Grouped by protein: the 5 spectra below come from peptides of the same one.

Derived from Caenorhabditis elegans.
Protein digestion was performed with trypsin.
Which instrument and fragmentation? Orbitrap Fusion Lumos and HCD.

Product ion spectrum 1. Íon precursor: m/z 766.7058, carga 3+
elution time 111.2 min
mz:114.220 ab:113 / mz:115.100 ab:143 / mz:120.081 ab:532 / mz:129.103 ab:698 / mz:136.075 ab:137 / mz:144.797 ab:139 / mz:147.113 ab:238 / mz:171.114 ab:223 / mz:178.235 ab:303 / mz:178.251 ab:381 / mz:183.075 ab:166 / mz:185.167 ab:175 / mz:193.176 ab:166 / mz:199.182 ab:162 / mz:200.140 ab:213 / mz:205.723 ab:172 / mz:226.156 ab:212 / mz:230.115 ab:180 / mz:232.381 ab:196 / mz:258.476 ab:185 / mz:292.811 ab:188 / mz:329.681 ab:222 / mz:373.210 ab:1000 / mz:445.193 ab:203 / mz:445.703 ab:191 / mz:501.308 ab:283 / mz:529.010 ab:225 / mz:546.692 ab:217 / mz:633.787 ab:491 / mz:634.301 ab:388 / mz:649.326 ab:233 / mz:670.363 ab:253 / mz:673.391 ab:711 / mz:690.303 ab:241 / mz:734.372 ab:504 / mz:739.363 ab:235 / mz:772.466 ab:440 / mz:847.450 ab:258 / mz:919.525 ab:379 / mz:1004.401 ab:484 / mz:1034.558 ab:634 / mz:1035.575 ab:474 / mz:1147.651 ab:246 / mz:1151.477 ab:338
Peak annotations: y(1) = 147.11; y(3) = 373.21; y(4) = 501.31; y(6) = 673.39; y(7) = 772.47; y(8) = 919.53; y(9) = 1034.56; y(10) = 1147.65; b(2) = 226.16; b(8) 2+ = 445.19; b(9) = 1004.40; b(10) = 1151.48; b(12) 2+ = 690.30; y(1)-H2O = 129.10; AK internal = 200.14; immonium F = 120.08
Proposed peptide: KPTADDNM[+15.9949]DFLDFVTAKPEK
Confidence: 0.99

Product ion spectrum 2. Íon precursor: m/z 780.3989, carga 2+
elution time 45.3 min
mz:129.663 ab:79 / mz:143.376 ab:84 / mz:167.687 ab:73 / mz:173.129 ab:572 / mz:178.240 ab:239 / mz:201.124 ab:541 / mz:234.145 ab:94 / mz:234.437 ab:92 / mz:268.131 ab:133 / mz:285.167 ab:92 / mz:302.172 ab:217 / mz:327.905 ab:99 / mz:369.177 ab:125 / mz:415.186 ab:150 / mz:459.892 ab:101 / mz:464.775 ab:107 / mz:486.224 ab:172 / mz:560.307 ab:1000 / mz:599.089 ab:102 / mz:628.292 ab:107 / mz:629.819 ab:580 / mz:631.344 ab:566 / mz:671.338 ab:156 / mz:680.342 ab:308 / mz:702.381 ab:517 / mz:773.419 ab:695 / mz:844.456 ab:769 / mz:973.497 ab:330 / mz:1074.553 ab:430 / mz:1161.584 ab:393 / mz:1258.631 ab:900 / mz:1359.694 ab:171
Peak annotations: y(2) = 234.15; y(6) = 560.31; y(7) = 631.34; y(8) = 702.38; y(9) = 773.42; y(10) = 844.46; y(11) = 973.50; y(12) = 1074.55; y(13) = 1161.58; y(14) = 1258.63; y(14) 2+ = 629.82; y(15) 2+ = 680.34; b(2) = 201.12; b(3) = 302.17; y(15)-H2O 2+ = 671.34; a(2) = 173.13; PSTE internal = 415.19; PSTEA internal = 486.22
Proposed peptide: TVTPSTEAAAAPASASK
Confidence: 0.99

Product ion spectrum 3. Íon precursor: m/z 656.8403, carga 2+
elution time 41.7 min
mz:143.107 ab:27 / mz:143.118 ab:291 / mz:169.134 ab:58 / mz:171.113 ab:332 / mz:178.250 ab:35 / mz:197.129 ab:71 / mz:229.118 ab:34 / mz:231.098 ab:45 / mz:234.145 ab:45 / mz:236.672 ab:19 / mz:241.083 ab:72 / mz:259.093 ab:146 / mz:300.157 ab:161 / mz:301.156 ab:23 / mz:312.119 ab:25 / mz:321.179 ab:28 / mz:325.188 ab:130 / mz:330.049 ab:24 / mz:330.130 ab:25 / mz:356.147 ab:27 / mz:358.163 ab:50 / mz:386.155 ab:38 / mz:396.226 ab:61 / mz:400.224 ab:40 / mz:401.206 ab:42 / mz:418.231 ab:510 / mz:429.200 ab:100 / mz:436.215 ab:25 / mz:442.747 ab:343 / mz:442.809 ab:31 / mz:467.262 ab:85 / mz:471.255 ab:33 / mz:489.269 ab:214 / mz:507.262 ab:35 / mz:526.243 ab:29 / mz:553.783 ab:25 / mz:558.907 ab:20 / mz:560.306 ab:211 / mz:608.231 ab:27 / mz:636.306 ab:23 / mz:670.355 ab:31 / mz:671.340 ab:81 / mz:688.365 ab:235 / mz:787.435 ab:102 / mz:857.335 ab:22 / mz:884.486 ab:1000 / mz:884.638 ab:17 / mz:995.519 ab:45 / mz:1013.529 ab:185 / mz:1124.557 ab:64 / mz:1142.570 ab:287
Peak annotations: y(2) = 234.15; y(3) = 321.18; y(4) = 418.23; y(5) = 489.27; y(6) = 560.31; y(7) = 688.37; y(8) = 787.44; y(9) = 884.49; y(9) 2+ = 442.75; y(10) = 1013.53; y(11) = 1142.57; b(2) = 171.11; b(3) = 300.16; b(4) = 429.20; y(4)-H2O = 400.22; y(4)-NH3 = 401.21; y(5)-H2O = 471.26; y(7)-H2O = 670.36; y(7)-NH3 = 671.34; y(10)-H2O = 995.52; y(11)-H2O = 1124.56; a(2) = 143.12; PV-CO internal = 169.13; PV internal = 197.13; VE internal = 229.12; EE-CO internal = 231.10; EE-H2O internal = 241.08; EE internal = 259.09; PVQ internal = 325.19; EEP internal = 356.15; VEE internal = 358.16; PVQA internal = 396.23; PVQAA internal = 467.26
Proposed peptide: AVEEPVQAAPSSK
Confidence: 0.99

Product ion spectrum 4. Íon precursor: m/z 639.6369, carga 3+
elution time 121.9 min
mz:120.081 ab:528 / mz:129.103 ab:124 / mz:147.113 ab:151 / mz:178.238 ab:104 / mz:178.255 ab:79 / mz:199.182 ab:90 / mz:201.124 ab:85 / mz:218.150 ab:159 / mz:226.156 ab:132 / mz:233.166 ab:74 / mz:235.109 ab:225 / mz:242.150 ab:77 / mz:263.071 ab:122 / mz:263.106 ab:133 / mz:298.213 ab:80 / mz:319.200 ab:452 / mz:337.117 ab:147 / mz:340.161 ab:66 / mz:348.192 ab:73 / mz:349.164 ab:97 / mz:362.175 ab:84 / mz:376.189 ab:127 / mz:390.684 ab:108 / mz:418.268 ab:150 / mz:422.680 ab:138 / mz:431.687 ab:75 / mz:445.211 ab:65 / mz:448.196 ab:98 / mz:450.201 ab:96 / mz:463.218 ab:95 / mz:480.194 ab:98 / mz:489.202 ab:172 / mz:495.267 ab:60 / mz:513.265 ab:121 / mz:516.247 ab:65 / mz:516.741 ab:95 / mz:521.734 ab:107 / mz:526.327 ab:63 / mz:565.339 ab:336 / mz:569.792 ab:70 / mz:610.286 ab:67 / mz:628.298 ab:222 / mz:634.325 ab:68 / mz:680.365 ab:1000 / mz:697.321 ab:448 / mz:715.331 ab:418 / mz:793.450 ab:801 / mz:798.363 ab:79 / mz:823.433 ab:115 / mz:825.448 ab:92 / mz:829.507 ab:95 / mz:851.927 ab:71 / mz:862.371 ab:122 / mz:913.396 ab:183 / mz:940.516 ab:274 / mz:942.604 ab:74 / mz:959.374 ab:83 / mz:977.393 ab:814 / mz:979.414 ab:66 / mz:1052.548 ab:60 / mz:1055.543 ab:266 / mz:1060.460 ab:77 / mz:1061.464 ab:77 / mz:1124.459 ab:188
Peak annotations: y(1) = 147.11; y(2) = 218.15; y(3) = 319.20; y(4) = 418.27; y(5) = 565.34; y(6) = 680.37; y(7) = 793.45; y(8) = 940.52; y(9) = 1055.54; b(2) = 226.16; b(5) = 513.27; b(6) = 628.30; b(7) = 715.33; b(8) = 862.37; b(8) 2+ = 431.69; b(9) = 977.39; b(9) 2+ = 489.20; b(10) = 1124.46; y(1)-H2O = 129.10; y(2)-NH3 = 201.12; b(6)-H2O = 610.29; b(7)-H2O = 697.32; b(7)-H2O 2+ = 349.16; b(8)-CH4SO = 798.36; b(8)-H2O 2+ = 422.68; b(9)-CH4SO = 913.40; b(9)-H2O = 959.37; b(9)-H2O 2+ = 480.19; b(10)-CH4SO = 1060.46; DF-CO internal = 235.11; M[+15.9949]D internal = 263.07; DF internal = 263.11; FVT internal = 348.19; DFV internal = 362.18; DFL internal = 376.19; DFVT internal = 463.22; immonium F = 120.08; b(10)-CH4SO isotope = 1061.46
Proposed peptide: KPTADDSM[+15.9949]DFLDFVTAK
Confidence: 0.99

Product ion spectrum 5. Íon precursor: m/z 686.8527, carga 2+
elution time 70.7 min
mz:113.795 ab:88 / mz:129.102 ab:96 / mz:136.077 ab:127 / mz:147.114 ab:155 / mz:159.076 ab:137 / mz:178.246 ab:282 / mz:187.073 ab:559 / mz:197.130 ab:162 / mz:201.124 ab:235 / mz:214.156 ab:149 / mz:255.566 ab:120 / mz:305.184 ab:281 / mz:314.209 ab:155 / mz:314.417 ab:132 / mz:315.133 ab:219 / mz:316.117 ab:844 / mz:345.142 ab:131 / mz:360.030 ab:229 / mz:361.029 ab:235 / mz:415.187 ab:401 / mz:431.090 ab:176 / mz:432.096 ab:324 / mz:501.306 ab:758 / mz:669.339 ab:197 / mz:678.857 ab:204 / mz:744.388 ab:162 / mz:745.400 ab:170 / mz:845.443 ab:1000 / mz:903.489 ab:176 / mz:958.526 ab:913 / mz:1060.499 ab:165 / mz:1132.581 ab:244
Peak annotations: y(1) = 147.11; y(3) = 305.18; y(5) = 501.31; y(7) = 744.39; y(8) = 845.44; y(9) = 958.53; b(2) = 187.07; b(3) = 316.12; b(4) = 415.19; y(1)-H2O = 129.10; y(2)-NH3 = 201.12; a(2) = 159.08; PV internal = 197.13; VIT internal = 314.21; TQD internal = 345.14
Proposed peptide: ADEVITQDPVSAK
Confidence: 0.99

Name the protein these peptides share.
Nucleolar protein 16 (CELE_F49E2.5, A0A4V0IKJ7).

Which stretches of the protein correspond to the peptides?
AVEEPVQAAPSSK (435-447), KPTADDSMDFLDFVTAK (448-464), ADEVITQDPVSAK (658-670), KPTADDNMDFLDFVTAKPEK (819-838), TVTPSTEAAAAPASASK (990-1006).

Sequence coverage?
Of 1316 residues, they cover 80 (6%).